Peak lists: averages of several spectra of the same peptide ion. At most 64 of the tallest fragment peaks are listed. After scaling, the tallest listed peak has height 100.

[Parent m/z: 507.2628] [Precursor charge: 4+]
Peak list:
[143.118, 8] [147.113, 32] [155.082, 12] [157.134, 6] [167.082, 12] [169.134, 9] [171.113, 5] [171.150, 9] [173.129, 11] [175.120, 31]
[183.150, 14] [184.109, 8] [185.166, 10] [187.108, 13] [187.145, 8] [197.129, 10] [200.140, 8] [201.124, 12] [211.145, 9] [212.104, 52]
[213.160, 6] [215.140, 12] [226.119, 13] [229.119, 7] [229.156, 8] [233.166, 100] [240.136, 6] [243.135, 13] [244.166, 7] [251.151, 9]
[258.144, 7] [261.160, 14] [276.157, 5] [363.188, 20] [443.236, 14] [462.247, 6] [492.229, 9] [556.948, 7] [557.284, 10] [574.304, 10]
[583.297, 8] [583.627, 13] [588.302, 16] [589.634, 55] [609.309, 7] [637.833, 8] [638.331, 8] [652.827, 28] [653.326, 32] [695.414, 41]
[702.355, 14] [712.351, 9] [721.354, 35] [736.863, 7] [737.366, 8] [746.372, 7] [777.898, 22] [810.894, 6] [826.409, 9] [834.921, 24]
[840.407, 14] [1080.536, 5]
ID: FLPNLHSHRFWVESEK (prob. 99%)
Intensity explained: 40%
Protein: Large ribosomal subunit protein bL28 (rpmB, P0A7M2)
Protein positions: 29-44
Species: Escherichia coli
Ion assignments: 147.113 y1; 276.157 y2; 363.188 y3; 492.229 y4; 609.309 y9++; 652.827 y10++; 721.354 y11++; 777.898 y12++; 834.921 y13++; 556.948 y13+++; 261.160 b2; 258.144 y2-H2O; 712.351 y11-H2O++; 826.409 y13-NH3++; 233.166 a2; 462.247 PNLH internal; 557.284 y13+++ 13C; 653.326 y10++ 13C

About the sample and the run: Sample species: Escherichia coli. The spectra were recorded with HCD fragmentation.